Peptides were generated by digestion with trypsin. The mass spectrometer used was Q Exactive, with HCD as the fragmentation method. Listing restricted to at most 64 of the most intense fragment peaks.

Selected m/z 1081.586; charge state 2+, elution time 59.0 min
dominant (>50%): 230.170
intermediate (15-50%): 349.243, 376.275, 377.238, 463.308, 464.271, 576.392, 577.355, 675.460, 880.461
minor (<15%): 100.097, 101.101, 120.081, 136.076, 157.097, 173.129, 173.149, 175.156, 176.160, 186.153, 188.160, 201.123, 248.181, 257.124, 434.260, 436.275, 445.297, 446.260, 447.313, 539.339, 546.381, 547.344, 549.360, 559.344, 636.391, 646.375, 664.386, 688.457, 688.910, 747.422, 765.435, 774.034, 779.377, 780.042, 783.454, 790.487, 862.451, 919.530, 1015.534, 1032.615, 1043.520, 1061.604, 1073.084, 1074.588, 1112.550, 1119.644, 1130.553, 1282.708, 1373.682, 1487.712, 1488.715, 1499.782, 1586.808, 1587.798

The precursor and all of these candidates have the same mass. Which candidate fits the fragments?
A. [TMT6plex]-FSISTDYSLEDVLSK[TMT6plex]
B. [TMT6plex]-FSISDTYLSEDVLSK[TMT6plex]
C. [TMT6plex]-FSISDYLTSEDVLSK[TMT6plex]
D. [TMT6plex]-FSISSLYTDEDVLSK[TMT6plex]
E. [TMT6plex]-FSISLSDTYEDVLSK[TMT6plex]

A

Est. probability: 0.99
What each peak is: 120.081: immonium F | 136.076: immonium Y | 173.129: SI-CO internal | 201.123: SI internal | 230.170: tag ion | 349.243: a1 | 376.275: y1 | 377.238: b1 | 436.275: a2 | 445.297: y2-H2O | 446.260: b2-H2O | 463.308: y2 | 464.271: b2 | 549.360: a3 | 559.344: b3-H2O | 576.392: y3 | 577.355: b3 | 636.391: a4 | 646.375: b4-H2O | 664.386: b4 | 675.460: y4 | 747.422: b5-H2O | 765.435: b5 | 790.487: y5 | 862.451: b6-H2O | 880.461: b6 | 919.530: y6 | 1015.534: a7 | 1032.615: y7 | 1043.520: b7 | 1112.550: b8-H2O | 1119.644: y8 | 1130.553: b8 | 1282.708: y9 | 1487.712: b11 | 1488.715: b11 iso1